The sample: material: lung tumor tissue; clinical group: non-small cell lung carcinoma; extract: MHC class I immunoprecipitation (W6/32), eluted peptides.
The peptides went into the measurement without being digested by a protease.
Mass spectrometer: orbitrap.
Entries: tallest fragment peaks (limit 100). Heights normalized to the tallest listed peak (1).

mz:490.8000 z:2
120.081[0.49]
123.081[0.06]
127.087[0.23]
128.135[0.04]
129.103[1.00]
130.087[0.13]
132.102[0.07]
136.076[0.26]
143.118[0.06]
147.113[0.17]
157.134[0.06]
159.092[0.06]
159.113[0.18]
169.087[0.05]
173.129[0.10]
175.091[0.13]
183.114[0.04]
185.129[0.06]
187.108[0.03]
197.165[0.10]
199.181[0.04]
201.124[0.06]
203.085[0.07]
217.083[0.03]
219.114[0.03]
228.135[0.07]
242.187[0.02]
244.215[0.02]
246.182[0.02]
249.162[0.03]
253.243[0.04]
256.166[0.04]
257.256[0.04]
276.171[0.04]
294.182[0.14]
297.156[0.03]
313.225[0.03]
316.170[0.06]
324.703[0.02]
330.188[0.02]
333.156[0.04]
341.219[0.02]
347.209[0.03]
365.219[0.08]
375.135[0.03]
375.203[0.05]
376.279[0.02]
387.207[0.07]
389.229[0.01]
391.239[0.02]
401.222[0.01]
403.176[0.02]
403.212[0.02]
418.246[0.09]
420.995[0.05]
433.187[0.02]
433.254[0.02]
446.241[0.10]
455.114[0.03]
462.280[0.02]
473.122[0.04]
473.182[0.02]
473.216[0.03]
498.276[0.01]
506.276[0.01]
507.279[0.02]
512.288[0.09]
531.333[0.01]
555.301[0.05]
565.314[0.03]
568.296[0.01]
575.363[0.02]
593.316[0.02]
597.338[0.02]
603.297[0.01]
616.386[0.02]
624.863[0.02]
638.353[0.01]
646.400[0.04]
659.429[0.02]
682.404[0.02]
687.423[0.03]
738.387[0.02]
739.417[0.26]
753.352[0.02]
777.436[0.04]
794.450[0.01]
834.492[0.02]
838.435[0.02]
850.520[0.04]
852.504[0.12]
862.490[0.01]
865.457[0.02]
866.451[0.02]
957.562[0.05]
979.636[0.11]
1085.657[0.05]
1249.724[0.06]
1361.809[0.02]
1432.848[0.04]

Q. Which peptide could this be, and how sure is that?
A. KIGGIFAFK - 99%

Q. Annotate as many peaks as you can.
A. y1 (147.11); y2 (294.18); y3 (365.22); y4 (512.29); y7 (739.42); y8 (852.50); b2 (242.19); b6 (616.39); b7 (687.42); b8 (834.49); y1-H2O (129.10); y1-NH3 (130.09); y2-H2O (276.17); y3-H2O (347.21); y8-NH3 2+ (418.25); a7 (659.43); IGG internal (228.14); IGGI internal (341.22); GGIF internal (375.20); imm F (120.08)

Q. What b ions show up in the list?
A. b2, b6, b7 and b8.

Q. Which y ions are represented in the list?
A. y1, y2, y3, y4, y7 and y8.

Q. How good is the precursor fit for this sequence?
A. Compared with the calculated m/z (490.8000), the error amounts to 0.0 ppm.

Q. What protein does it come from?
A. Sterol carrier protein 2 (SCP2, P22307), residues 454 to 462.